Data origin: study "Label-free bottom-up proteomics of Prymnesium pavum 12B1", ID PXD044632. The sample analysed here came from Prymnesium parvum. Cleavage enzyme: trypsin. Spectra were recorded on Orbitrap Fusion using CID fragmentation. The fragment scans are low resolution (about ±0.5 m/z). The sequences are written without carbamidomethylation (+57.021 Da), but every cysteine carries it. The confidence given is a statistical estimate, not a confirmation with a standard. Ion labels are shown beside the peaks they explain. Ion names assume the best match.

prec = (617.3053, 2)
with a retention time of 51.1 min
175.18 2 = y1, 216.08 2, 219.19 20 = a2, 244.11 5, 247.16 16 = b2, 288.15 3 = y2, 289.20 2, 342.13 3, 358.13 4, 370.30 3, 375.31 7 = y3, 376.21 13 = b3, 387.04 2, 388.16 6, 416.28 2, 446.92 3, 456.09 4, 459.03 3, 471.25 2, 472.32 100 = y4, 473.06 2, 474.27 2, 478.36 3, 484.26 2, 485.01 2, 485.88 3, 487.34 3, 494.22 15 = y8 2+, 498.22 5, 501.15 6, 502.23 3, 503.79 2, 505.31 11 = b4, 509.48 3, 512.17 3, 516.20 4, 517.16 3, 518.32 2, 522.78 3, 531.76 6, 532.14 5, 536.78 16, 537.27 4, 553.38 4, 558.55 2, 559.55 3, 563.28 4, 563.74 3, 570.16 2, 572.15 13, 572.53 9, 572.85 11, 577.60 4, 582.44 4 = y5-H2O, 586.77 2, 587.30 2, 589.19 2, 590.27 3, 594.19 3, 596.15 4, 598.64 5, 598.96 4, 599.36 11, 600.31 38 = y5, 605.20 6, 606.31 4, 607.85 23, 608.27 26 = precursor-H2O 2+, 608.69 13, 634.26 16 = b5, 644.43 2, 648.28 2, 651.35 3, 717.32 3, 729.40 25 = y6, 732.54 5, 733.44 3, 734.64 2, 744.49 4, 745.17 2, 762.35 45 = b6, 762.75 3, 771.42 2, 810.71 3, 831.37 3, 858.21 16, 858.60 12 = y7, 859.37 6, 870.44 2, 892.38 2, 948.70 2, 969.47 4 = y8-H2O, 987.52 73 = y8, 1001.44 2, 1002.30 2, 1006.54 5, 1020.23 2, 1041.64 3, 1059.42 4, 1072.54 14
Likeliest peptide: FVEEEQPSLR - high, 99%
Mods: none
Calculated mass: 1232.6037 Da
Precursor error: -6.2 ppm
Bonds covered: 8 of 9
Neutral mass: 1232.596 Da